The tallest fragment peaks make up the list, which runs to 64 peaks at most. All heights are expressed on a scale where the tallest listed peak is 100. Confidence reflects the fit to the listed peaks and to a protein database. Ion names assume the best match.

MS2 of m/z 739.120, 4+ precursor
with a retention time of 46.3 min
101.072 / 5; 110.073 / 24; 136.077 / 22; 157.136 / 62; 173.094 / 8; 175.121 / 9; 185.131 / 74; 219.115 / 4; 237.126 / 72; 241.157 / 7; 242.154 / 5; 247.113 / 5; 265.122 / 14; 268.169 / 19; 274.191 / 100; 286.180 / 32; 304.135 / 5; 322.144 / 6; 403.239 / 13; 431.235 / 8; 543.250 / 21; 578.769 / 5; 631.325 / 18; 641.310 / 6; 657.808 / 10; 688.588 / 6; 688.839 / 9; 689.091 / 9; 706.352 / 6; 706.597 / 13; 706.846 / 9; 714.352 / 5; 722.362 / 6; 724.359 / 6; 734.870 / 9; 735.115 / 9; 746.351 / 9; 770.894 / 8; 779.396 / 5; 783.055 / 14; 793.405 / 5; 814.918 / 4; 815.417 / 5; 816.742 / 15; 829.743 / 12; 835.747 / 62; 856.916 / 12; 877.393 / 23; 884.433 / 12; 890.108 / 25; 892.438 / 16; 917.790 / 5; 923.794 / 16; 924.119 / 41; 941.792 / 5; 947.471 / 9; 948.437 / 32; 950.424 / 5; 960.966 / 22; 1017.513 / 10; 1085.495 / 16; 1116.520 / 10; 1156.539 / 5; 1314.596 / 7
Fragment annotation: 175.12 -> y1, 274.19 -> y2, 631.33 -> y5, 746.35 -> y6, 877.39 -> y7, 948.44 -> y8, 1085.50 -> y9, 543.25 -> y9++, 1156.54 -> y10, 578.77 -> y10++, 1314.60 -> y12, 657.81 -> y12++, 714.35 -> y13++, 770.89 -> y14++, 856.92 -> y16++, 892.44 -> y17++, 960.97 -> y18++, 1017.51 -> y19++, 783.06 -> y22+++, 816.74 -> y23+++, 835.75 -> y24+++, 890.11 -> y25+++, 923.79 -> y26+++, 947.47 -> y27+++, 185.13 -> b2, 286.18 -> b3, 268.17 -> b3-H2O, 431.24 -> b4-H2O, 157.14 -> a2, 734.87 -> prec-NH3++++, 173.09 -> int AT, 237.13 -> int TY-CO, 242.15 -> int QL, 247.11 -> int TY-H2O, 265.12 -> int TY, 304.14 -> int TYG-H2O, 322.14 -> int TYG, 101.07 -> immonium Q, 110.07 -> immonium H, 136.08 -> immonium Y, 735.12 -> prec-NH3++++ 13C
Putative peptide: LATYGTGQQLHAGDLIGTAHAMDQNDVR
Probability: 0.99
Modifications: none
Chemical formula: C124H197N39O43S
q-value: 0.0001
Neutral mass: 2952.451 Da

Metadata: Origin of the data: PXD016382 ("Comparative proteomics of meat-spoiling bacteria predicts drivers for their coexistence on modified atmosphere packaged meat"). The proteins underwent trypsin digestion. The fragmentation method was HCD, and the measurements were made on Q Exactive HF-X.